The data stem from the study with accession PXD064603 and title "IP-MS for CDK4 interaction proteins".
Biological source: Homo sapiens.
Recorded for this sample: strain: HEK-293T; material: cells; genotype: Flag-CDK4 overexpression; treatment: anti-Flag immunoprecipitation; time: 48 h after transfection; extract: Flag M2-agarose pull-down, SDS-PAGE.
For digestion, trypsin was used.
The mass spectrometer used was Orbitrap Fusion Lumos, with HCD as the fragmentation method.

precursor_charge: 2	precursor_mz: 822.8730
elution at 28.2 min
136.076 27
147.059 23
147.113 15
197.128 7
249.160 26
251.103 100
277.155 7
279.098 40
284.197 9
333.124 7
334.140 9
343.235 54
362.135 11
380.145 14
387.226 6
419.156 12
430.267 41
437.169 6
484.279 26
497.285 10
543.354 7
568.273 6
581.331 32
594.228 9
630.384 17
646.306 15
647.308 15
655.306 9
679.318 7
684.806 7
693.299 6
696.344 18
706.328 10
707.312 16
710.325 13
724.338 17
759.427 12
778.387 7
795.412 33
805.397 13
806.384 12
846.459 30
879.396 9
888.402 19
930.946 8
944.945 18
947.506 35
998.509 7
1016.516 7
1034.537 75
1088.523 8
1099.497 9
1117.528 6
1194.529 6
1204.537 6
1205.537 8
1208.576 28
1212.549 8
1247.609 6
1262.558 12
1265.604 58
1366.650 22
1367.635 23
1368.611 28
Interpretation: DYTGC(+71.04)STSESLSPVK
Estimated probability: 0.90
Runners-up: none close
Mods: propionamide on C5
Elemental formula: C68H109N17O28S
Monoisotopic mass: 1643.7349 Da
Precursor mass error: -2.1 ppm
Bond coverage: 12 of 14
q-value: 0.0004
Species: Homo sapiens
Order not shown by the fragments: D1-Y2, P13-V14
Peaks accounted for: Y immonium 136.076, y(1) 147.113, int PV 197.128, a(2) 251.103, b(2) 279.098, int TGC(+71.04) 333.124, y(3) 343.235, b(3)-H2O 362.135, b(3) 380.145, b(4)-H2O 419.156, y(4) 430.267, b(4) 437.169, y(5) 543.354, y(6) 630.384, y(7) 759.427, y(8) 846.459, y(9) 947.506, y(10) 1034.537, y(11) 1208.576, y(12) 1265.604, y(13) 1366.650